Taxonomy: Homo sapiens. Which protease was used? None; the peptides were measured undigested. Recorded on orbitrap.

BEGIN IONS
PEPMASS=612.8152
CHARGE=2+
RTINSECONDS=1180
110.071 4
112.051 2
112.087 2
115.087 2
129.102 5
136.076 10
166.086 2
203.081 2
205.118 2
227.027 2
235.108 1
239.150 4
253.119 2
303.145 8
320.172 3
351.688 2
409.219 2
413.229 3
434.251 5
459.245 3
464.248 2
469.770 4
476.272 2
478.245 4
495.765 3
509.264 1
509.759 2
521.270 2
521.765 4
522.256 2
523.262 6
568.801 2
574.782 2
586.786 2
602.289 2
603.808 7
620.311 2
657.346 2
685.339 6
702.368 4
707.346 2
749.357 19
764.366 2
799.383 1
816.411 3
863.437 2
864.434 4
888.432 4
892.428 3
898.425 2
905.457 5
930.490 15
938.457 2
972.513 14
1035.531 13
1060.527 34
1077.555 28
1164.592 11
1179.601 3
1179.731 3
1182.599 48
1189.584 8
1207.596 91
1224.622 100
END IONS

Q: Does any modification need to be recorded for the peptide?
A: The answer is no.

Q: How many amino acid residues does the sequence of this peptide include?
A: 9 residues in total.

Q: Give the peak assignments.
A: 166.086 is y1; 253.119 is y2; 409.219 is y3; 523.262 is y4; 749.357 is y6; 905.457 is y7; 320.172 is b2; 476.272 is b3; 702.368 is b5; 351.688 is b5++; 816.411 is b6; 972.513 is b7; 235.108 is y2-H2O; 888.432 is y7-NH3; 303.145 is b2-NH3; 459.245 is b3-NH3; 685.339 is b5-NH3; 799.383 is b6-NH3; 478.245 is b7-NH3++; 521.270 is b8-H2O++; 521.765 is b8-NH3++; 603.808 is prec-H2O++; 1224.622 is prec; 112.087 is imm R-NH3; 136.076 is imm Y

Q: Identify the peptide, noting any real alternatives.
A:
* YRRPENRSF (confidence 0.99)

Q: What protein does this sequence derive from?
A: Ribosome quality control complex subunit TCF25 (TCF25, Q9BQ70), residues 335 to 343.

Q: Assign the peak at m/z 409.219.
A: m/z 409.219 is labelled y3, which refers to the last 3 residues (RSF), charge 1+.

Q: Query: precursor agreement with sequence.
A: Using the theoretical m/z of 612.8153, one obtains an error of -0.1 ppm.